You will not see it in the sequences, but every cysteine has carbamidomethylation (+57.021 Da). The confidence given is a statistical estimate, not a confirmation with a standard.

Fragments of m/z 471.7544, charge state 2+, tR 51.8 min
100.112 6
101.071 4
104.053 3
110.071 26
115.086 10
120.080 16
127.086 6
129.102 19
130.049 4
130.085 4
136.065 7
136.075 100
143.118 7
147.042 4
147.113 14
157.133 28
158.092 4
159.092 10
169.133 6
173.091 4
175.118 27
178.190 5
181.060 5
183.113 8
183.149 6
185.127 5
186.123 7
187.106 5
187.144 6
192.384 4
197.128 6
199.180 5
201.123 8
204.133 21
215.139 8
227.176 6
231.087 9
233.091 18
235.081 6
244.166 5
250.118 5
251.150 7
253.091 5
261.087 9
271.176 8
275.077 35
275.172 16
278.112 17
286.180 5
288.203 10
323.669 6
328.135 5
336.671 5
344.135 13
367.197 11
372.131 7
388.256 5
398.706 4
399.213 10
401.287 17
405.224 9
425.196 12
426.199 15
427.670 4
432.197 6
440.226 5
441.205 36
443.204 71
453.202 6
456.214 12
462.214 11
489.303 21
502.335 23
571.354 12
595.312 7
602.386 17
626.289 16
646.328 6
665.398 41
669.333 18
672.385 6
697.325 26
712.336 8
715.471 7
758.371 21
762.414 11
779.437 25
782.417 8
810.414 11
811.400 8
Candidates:
* YNYTLLR (very strong, 99%)
Calculated mass: 941.4971 Da | Bond coverage: 6 of 6 | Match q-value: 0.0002 | Protein's organism: Homo sapiens
Marked peaks: 175.118 is y1; 288.203 is y2; 401.287 is y3; 502.335 is y4; 665.398 is y5; 779.437 is y6; 278.112 is b2; 158.092 is y1-NH3; 271.176 is y2-NH3; 762.414 is y6-NH3; 261.087 is b2-NH3; 250.118 is a2; 136.075 is imm. Y

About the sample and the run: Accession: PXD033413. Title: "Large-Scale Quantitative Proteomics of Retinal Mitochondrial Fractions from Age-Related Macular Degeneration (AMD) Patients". Sample: Homo sapiens. Recorded for this sample: material: retinal pigment epithelium, organelle-enriched fraction; clinical group: early AMD (Minnesota Grading System stage 2). The digesting enzyme was trypsin. Instrument: Orbitrap Fusion Lumos.